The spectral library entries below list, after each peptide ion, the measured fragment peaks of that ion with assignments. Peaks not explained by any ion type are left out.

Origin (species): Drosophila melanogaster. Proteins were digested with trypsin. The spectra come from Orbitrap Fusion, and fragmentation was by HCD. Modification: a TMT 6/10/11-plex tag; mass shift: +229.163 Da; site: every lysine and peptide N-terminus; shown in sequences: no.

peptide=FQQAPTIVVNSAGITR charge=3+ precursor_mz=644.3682
171.113 14 internal GI
175.119 12 y1
181.097 19 internal PT-H2O
199.108 21 internal PT
230.170 23 tag ion
377.238 16 b1
446.272 17 y4
505.297 32 b2
517.309 17 y5
604.341 26 y6
605.365 10 a3
633.356 72 b3
676.398 15 a4
701.357 11 y7-NH3
704.393 100 b4
718.384 69 y7
817.453 67 y8
884.483 37 b6-H2O
902.494 40 b6
916.521 40 y9
1015.578 19 b7
1227.706 10 y12
Conf.: almost certain, 99%